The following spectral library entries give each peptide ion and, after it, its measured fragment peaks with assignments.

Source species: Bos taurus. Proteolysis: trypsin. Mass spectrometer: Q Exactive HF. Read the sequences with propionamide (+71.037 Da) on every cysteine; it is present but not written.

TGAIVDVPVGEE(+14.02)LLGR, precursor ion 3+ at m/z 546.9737
1613.685   0.03
1234.091   0.04
1082.602   0.04
983.550   0.35 y9
938.777   0.03
886.494   0.30 y8
787.428   1.00 y7
730.409   0.09 y6
692.326   0.07
656.360   0.22 b7
644.369   0.06
638.349   0.04 b7-H2O
634.324   0.03
628.366   0.04 a7
601.367   0.32 y5
573.333   0.23
557.292   0.28 b6
555.335   0.03
545.286   0.03
543.280   0.06
539.285   0.12 b6-H2O
526.256   0.04
497.241   0.03
492.279   0.31 y9++
458.309   0.26 y4
458.235   0.07
444.208   0.14
442.268   0.08 b5
383.191   0.07 internal PVGE
377.210   0.05
346.665   0.05
345.225   0.28 y3
343.198   0.15 b4
330.128   0.07 internal GEE(+14.02)
329.184   0.04
328.188   0.08 internal IVD
315.203   0.11 a4
303.579   0.05
287.172   0.04
263.138   0.04
242.151   0.06 internal GAI
232.140   0.20 y2
231.113   0.04
230.114   0.32 b3
197.129   0.15 internal VP
187.108   0.03
187.071   0.07 internal GE
186.091   0.05
185.165   0.04
185.093   0.03
183.150   0.04
175.119   0.13 y1
173.129   0.04
169.133   0.36 internal VP-CO
159.090   0.04
159.077   0.21 b2
158.092   0.04 y1-NH3
155.081   0.04
147.114   0.03
136.076   0.08
131.082   0.04 a2
129.102   0.03
120.081   0.42
116.071   0.13
Certainty: 90%

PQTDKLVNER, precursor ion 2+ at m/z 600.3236
974.519   1.00 y8
873.471   0.34 y7
758.447   0.37 y6
630.353   0.32 y5
591.316   0.37 p-H2O++
590.782   0.12
582.802   0.40
551.793   0.12 y9++
543.284   0.38 y9-NH3++
542.793   0.16 y9-H2O++
517.270   0.32 y4
478.758   0.15 y8-H2O++
465.617   0.10
442.193   0.17 b4
418.202   0.21 y3
386.205   0.10
239.380   0.09
228.134   0.18
226.118   0.84 b2
212.961   0.26
198.122   0.21 a2
191.586   0.09
175.119   0.45 y1
143.834   0.10
129.102   0.34
122.103   0.10
115.086   0.20
86.097   0.26 imm. L/I
Certainty: 99%

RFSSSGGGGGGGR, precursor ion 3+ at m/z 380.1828
679.315   0.22 b7
651.316   0.12 a7
622.294   0.30 b6
594.296   0.12 a6
574.269   0.19 y8
565.270   0.18 b5
560.331   0.18
559.319   0.43
547.261   0.27 b5-H2O
537.277   0.16 a5
526.271   0.13
517.247   0.30 y7
488.279   0.07
478.238   0.16 b4
460.227   0.77 y6
452.718   0.12
404.202   0.11
403.204   0.76 y5
391.209   0.14 b3
373.212   0.15
362.189   0.13
346.183   0.87 y4
340.164   0.09 b7++
322.149   0.08 y9-H2O++
316.177   0.11
311.649   0.08 b6++
304.175   0.09 b2
302.645   0.23 b6-H2O++
297.120   0.11
289.162   0.56 y3
279.642   0.09
274.135   0.08 b5-H2O++
265.129   0.34
263.640   0.07
250.122   0.09
232.139   0.15 y2
230.616   0.26 y6++
229.092   0.09 internal GGGG
203.102   0.08
202.106   0.39 y5++
200.139   0.14
175.119   0.29 y1
173.595   0.27 y4++
172.071   0.15 internal GGG
158.092   0.10 y1-NH3
157.060   0.08
156.077   0.13
147.113   0.16
145.060   0.08 internal SG
139.050   0.08
130.086   0.11
129.102   1.00
127.086   0.07
127.050   0.15 internal SG-H2O
120.081   0.29 imm. F
115.050   0.84 internal GG
112.086   0.12 imm. R-NH3
110.071   0.39
102.055   0.09
101.071   0.12
87.056   0.43 internal GG-CO
86.097   0.33
84.081   0.75
84.045   0.20
Certainty: 99%

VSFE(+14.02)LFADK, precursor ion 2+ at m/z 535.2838
970.487   0.30 y8
937.202   0.17
920.171   0.16
883.454   0.46 y7
736.386   0.42 y6
624.749   0.17
593.327   0.47 y5
481.256   0.16
480.245   0.44 y4
409.703   0.14
378.163   0.21 internal SFE(+14.02)
333.179   0.24 y3
303.572   0.22
299.062   0.21
263.138   0.32
262.139   0.17 y2
251.122   0.18
250.117   0.16
213.515   0.14
212.971   0.78
207.474   0.14
207.114   0.23
187.108   0.44 b2
164.828   0.16
159.113   0.71 a2
155.634   0.18
155.266   0.14
147.113   0.19 y1
120.081   1.00 imm. F
86.097   0.73 imm. L/I
84.081   0.23 imm. K-NH3
82.235   0.13
Certainty: 90%